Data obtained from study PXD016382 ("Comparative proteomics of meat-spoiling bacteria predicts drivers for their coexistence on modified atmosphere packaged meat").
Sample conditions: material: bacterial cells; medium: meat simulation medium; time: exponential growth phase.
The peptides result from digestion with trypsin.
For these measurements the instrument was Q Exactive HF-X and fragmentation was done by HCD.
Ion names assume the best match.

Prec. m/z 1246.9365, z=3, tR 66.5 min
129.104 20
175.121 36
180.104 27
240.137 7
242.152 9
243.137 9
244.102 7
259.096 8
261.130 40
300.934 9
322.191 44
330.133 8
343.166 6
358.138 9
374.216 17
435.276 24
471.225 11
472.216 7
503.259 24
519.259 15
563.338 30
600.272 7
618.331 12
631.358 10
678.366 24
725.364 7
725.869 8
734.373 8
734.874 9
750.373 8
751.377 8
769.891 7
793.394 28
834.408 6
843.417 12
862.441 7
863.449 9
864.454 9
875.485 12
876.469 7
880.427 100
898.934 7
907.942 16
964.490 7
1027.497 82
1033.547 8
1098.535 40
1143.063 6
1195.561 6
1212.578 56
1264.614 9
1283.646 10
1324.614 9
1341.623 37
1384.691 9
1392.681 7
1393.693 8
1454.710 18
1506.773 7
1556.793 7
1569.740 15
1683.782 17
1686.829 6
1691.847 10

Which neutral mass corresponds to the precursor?
Evaluating 3 × (m/z − 1.00728) gives 3737.788 Da.

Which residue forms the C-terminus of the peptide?
Arginine, i.e. R.

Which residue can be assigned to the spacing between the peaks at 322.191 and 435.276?
Gap 113.085: leucine or isoleucine (L/I), residue mass 113.084.

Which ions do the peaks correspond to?
175.12 → y1
242.15 → int LQ
243.14 → int IE
259.10 → int EE
261.13 → b2
322.19 → y2
330.13 → int AEE
343.17 → int NDL
358.14 → int QND
374.22 → b3
435.28 → y3
471.23 → int LQND
503.26 → b4
563.34 → y4
631.36 → b5
678.37 → y5
734.37 → b13-H2O++
734.87 → b13-H2O++ isotope
769.89 → b14-H2O++
793.39 → y6
834.41 → b15-H2O++
843.42 → b15++
875.49 → b7
880.43 → y7
898.93 → b16-H2O++
907.94 → b16++
964.49 → b17++
1027.50 → y8
1033.55 → b9
1098.54 → y9
1195.56 → y10-NH3
1212.58 → y10
1283.65 → b11
1341.62 → y11
1384.69 → b12
1454.71 → y12
1556.79 → b14
1569.74 → y13
1683.78 → y14

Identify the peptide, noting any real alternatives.
LM[+15.9949]IEKPFGTSYTTAEELQNDLENAFSDDQLFR (confidence 99%)

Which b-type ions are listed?
b2, b3, b4, b5, b7, b9, b11, b12, b14, b15, b16 and b17.

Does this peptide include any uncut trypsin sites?
Zero.

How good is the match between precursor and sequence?
The mass error is +12.6 ppm, as the calculated m/z is 1246.9208.